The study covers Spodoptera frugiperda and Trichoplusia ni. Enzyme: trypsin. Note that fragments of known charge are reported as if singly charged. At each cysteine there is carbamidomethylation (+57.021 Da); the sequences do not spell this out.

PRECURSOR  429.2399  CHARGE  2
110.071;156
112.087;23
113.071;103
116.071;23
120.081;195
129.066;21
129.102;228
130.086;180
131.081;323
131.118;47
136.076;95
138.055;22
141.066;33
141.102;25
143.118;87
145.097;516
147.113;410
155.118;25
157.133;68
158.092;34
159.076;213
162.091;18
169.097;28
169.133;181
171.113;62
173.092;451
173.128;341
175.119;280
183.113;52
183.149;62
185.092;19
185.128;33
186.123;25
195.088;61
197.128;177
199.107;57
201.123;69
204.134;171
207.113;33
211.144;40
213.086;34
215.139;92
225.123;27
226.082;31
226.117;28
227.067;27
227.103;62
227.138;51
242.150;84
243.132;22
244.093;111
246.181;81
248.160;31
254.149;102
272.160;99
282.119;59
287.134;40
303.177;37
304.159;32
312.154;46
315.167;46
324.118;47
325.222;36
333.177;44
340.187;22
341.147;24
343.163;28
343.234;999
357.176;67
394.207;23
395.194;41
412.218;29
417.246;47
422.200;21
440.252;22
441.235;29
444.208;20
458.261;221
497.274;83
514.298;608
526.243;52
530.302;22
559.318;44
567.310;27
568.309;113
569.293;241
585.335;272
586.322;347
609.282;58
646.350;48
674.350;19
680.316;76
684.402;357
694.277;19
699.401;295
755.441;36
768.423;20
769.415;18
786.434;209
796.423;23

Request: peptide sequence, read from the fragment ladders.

The precursor appears at m/z 429.2399 with charge 2+; its neutral mass is 856.465 Da.

y series read C-terminus first; origin at water plus a proton (19.018):
y1 147.113: +128.095 = K
y2 246.181: +99.068 = V
y3 343.234: +97.053 = P
y4 458.261: +115.027 = D
y5 586.322: +128.061 = Q
y6 699.401: +113.079 = L/I
y7 786.434: +87.033 = S
Going from the last y ion to the whole peptide (MH+): 71.04 = A

b series read N-terminus first; origin at a proton (1.007):
b2 159.076: +158.069 = tentatively A + S, or G + T, order unknown
b3 272.160: +113.084 = L/I

The peptide ASLQDPVK is the match, with a theoretical mass of 856.465 Da. Caveat: nothing in these steps tells L from I.

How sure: confident
Annotation:
147.113 y1
246.181 y2
343.234 y3
458.261 y4
586.322 y5
699.401 y6
786.434 y7
159.076 b2
272.160 b3
129.102 y1-H2O
130.086 y1-NH3
325.222 y3-H2O
440.252 y4-H2O
441.235 y4-NH3
568.309 y5-H2O
569.293 y5-NH3
768.423 y7-H2O
769.415 y7-NH3
141.066 b2-H2O
254.149 b3-H2O
131.081 a2
312.154 int(DPV)
341.147 int(QDP)
357.176 int(LQD)
444.208 int(SLQD)